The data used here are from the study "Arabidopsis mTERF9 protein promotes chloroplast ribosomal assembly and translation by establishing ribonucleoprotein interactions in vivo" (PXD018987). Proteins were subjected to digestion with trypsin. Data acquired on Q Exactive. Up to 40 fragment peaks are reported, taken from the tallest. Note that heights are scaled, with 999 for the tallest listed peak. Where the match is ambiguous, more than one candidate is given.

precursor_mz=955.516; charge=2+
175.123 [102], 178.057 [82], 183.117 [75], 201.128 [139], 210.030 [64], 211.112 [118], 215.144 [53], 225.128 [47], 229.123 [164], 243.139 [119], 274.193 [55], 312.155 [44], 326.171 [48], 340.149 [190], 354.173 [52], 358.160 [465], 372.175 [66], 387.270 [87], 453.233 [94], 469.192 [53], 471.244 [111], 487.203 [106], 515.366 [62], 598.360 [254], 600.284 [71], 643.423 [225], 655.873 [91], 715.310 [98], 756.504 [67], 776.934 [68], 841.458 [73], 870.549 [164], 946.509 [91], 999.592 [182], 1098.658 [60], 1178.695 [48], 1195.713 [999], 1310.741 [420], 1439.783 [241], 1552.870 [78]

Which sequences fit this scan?
* EVELEDPVENIGAKLVR [99%]

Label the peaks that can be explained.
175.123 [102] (none), 178.057 [82] (none), 183.117 [75] (none), 201.128 [139] (none), 210.030 [64] (none), 211.112 [118] (none), 215.144 [53] (none), 225.128 [47] (none), 229.123 [164] (none), 243.139 [119] (none), 274.193 [55] (none), 312.155 [44] (int DPV), 326.171 [48] (int PVE), 340.149 [190] (b3-H2O), 354.173 [52] (none), 358.160 [465] (b3), 372.175 [66] (int ELE), 387.270 [87] (y3), 453.233 [94] (b4-H2O), 469.192 [53] (none), 471.244 [111] (b4), 487.203 [106] (int ELED), 515.366 [62] (y4), 598.360 [254] (y11²⁺), 600.284 [71] (b5), 643.423 [225] (y6), 655.873 [91] (y12²⁺), 715.310 [98] (b6), 756.504 [67] (y7), 776.934 [68] (y14²⁺), 841.458 [73] (y15²⁺), 870.549 [164] (y8), 946.509 [91] (parent-H2O²⁺), 999.592 [182] (y9), 1098.658 [60] (y10), 1178.695 [48] (y11-NH3), 1195.713 [999] (y11), 1310.741 [420] (y12), 1439.783 [241] (y13), 1552.870 [78] (y14)

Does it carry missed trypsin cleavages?
The sequence shows 1: after K14.

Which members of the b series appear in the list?
b3, b4, b5 and b6.